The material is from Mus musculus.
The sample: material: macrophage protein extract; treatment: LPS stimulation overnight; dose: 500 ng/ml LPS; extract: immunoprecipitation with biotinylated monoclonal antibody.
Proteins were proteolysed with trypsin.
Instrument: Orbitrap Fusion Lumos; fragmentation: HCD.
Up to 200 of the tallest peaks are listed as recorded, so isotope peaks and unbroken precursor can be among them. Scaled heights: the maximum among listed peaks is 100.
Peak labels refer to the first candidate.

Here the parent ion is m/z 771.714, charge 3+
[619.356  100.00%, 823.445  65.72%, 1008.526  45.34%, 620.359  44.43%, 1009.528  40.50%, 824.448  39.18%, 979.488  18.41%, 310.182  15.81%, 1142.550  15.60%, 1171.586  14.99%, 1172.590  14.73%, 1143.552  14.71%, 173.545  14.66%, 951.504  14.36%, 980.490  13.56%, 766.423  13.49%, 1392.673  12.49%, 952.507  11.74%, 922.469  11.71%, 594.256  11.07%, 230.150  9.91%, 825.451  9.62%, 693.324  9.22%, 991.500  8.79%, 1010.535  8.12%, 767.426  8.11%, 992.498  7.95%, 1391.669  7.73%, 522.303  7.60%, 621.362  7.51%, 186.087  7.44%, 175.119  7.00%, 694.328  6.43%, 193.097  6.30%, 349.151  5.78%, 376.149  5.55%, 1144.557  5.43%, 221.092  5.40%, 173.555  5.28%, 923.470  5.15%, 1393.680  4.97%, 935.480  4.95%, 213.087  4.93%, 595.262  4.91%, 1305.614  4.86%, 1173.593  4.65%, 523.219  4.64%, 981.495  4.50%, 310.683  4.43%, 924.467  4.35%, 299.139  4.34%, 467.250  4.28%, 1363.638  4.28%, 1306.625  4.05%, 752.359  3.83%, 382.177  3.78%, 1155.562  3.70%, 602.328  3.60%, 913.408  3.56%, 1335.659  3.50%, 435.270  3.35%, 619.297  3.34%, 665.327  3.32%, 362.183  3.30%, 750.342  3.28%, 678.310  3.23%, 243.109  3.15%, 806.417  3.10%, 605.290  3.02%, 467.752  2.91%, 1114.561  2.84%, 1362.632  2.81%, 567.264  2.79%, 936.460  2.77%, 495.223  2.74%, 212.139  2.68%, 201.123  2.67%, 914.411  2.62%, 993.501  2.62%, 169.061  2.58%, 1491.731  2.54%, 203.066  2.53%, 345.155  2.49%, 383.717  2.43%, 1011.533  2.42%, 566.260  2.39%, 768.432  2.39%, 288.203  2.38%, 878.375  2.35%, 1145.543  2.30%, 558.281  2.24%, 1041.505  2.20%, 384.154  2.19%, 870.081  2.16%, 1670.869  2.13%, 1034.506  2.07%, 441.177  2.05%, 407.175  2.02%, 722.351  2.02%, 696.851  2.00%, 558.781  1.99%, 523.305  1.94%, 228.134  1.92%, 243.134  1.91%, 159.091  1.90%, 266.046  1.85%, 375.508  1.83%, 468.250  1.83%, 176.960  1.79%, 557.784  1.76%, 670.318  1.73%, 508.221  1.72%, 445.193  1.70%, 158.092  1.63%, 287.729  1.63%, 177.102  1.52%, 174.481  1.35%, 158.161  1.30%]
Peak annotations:
158.09	y1-NH3
175.12	y1
186.09	int. GQ
193.10	int. GY-CO
212.14	b2-H2O
213.09	int. PD
221.09	int. GY
228.13	int. AVG
230.15	b2
243.11	int. GQG
288.20	y2
310.18	y5^2+
310.68	y5^2+ 13C
349.15	int. YGQ
376.15	int. PDY
382.18	int. YFA
383.72	y6^2+
384.15	int. GYY
435.27	y3
441.18	int. GYYG
467.25	y8-H2O^2+
467.75	y8-H2O^2+ 13C
468.25	y8-H2O^2+ 13C2
522.30	y4
523.22	int. PDYF
523.31	y4 13C
594.26	int. PDYFA
595.26	int. PDYFA 13C
602.33	y5-NH3
605.29	b5
619.36	y5
620.36	y5 13C
621.36	y5 13C2
693.32	int. PDYFAV
694.33	int. PDYFAV 13C
752.36	b6
766.42	y6
767.43	y6 13C
768.43	y6 13C2
806.42	y7-NH3
823.45	y7
824.45	y7 13C
825.45	y7 13C2
922.47	b8
923.47	b8 13C
924.47	b8 13C2
936.46	y16^2+
951.50	y8
952.51	y8 13C
979.49	b9
980.49	b9 13C
981.50	b9 13C2
991.50	y9-NH3
992.50	y9-NH3 13C
993.50	y9-NH3 13C2
1008.53	y9
1009.53	y9 13C
1010.54	y9 13C2
1011.53	y9 13C3
1114.56	a10
1142.55	b10
1143.55	b10 13C
1144.56	b10 13C2
1171.59	y10
1172.59	y10 13C
1173.59	y10 13C2
1305.61	b11
1306.63	b11 13C
1362.63	b12
1363.64	b12 13C
1391.67	y12
1392.67	y12 13C
1393.68	y12 13C2
Candidate: TKPDYFAVGYYGQGFPSFLR
Reliability: 0.99
Modified residues: none | Chemical formula: C112H153N25O29 | Calculated monoisotopic mass: 2312.1266 Da | Share of listed intensity explained: 86% | Protein: Dedicator of cytokinesis protein 2 (Dock2, Q8C3J5) | Position in protein: 1337-1356 | Observed mass: 2312.120 Da